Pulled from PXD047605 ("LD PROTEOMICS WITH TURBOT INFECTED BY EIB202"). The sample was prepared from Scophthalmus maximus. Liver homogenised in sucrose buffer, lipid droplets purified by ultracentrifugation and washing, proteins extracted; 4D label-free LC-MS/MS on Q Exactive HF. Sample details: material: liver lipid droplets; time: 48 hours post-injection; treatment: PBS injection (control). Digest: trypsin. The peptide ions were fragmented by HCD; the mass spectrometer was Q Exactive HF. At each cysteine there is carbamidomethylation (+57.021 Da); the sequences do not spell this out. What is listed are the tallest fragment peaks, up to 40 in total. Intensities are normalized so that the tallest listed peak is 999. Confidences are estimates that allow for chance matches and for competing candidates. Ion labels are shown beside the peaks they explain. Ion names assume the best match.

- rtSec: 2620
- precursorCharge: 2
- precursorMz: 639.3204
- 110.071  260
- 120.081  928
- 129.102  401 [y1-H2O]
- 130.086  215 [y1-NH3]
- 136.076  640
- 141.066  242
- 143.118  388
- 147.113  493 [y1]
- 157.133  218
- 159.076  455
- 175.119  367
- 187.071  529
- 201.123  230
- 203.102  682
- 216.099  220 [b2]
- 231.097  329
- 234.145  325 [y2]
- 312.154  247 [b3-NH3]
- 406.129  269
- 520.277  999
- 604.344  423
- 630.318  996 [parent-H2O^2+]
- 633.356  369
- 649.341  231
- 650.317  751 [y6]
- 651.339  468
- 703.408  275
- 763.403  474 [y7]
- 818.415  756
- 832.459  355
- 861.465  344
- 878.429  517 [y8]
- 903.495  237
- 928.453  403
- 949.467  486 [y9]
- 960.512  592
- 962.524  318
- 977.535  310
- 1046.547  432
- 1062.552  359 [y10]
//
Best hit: QSLADLGMDISK
ID confidence: confident, 99%
Elemental formula: C53H92N14O20S; Monoisotopic mass: 1276.6333 Da; Precursor error: -5.5 ppm; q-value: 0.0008; Observed mass: 1276.626 Da; Residues whose order the peaks leave open: Q1-S2, G7-I10